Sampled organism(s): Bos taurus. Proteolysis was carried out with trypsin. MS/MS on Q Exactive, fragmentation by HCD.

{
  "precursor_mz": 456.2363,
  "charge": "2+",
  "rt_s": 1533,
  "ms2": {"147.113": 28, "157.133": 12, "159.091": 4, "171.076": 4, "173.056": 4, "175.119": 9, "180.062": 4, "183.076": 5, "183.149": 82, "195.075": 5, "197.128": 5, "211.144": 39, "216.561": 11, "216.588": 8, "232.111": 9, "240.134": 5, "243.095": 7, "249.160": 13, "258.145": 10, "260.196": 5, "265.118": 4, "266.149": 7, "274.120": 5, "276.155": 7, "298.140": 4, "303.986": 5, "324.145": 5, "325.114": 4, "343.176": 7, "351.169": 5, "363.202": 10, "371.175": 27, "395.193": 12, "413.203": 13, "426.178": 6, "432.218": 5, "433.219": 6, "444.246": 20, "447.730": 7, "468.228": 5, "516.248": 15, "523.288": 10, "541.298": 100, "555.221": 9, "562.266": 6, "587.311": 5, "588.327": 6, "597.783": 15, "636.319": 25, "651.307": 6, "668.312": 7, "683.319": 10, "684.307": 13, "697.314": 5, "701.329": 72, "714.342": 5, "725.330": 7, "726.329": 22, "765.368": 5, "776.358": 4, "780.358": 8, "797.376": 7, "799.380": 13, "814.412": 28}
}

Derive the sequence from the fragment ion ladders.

Precursor m/z 456.2363, charge 2+, neutral mass 910.458 Da.

y series, read from the C-terminus, beginning at water plus a proton (19.018):
y1 147.113: +128.095 = K
y2 276.155: +129.042 = E
y4 444.246: +168.091 = maybe A + P; order not shown
y5 541.298: +97.052 = P
y6 701.329: +160.031 = C(+57.02)
y7 814.412: +113.083 = L/I
Gap between the last y ion and the whole peptide (MH+): 97.05 = P

Stepping through the b ions from the N-terminus, beginning from a proton (1.007):
b2 211.144: +210.137 = maybe L/I + P; order not shown
b3 371.175: +160.031 = C(+57.02)
b4 468.228: +97.053 = P
b6 636.319: +168.091 = maybe A + P; order not shown
The gap from the last b ion to the whole peptide (MH+, less water) is 257.14, which corresponds to maybe A + W, or E + K, or R + T; order not shown

Partial sequence: PLC[Carbamidomethyl]P[168.091]EK. I and L are not distinguished.

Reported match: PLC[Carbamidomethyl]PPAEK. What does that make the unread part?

- PA: calculated 168.090, observed 168.091
The peptide's calculated mass is 910.458 Da.

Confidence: firm, 99%
Marked peaks: 147.113 y1 | 276.155 y2 | 444.246 y4 | 541.298 y5 | 701.329 y6 | 351.169 y6++ | 814.412 y7 | 211.144 b2 | 371.175 b3 | 468.228 b4 | 636.319 b6 | 258.145 y2-H2O | 523.288 y5-H2O | 683.319 y6-H2O | 684.307 y6-NH3 | 183.149 a2 | 343.176 a3 | 266.149 int. PPA | 274.120 int. LC[Carbamidomethyl] | 298.140 int. PAE | 395.193 int. PPAE | 426.178 int. C[Carbamidomethyl]PPA